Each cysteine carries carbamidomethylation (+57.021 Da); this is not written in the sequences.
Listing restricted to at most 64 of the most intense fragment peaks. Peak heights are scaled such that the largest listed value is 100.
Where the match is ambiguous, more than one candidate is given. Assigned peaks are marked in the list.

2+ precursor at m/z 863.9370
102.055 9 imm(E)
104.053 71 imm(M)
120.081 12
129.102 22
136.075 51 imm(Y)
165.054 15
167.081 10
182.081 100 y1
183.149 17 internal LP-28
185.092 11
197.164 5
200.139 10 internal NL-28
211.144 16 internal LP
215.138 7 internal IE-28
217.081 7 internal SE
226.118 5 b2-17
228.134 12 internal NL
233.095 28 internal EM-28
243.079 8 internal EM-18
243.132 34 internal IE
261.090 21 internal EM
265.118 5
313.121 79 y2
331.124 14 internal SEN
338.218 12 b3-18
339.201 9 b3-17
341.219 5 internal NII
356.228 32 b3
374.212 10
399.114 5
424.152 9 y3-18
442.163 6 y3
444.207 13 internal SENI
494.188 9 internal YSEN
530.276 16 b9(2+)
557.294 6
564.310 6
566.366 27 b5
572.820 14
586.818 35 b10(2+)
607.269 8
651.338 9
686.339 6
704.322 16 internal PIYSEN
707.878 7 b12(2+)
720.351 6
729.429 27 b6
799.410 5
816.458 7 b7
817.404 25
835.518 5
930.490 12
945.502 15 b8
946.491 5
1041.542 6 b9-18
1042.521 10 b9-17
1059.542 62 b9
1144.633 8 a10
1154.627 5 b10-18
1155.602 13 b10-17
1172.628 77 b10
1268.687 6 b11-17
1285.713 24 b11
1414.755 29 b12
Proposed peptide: KNLPIYSENIIEMY (confidence 99%)
Chemical formula: C79H123N17O24S
Monoisotopic mass: 1725.8648 Da
Error: -3.1 ppm
Explained intensity: 83%
Bonds covered: 10 of 13
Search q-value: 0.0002
Protein: Myosin-10 (MYH10, P35580)
Residues: 129-142
Protein's organism: Homo sapiens
Precursor neutral mass: 1725.859 Da
Order not fixed by the main ion series: K1-L3, P4-I5

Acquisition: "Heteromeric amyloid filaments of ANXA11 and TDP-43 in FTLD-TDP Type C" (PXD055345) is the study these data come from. The sample under study is from Homo sapiens. Conditions of this sample: material: prefrontal cortex, sarkosyl-insoluble filament extract; clinical group: FTLD-TDP type C; extract: sarkosyl-insoluble, chymotrypsin digest; fraction: 1. The enzyme used for digestion was chymotrypsin. How were the spectra acquired? On Q Exactive Plus, using HCD.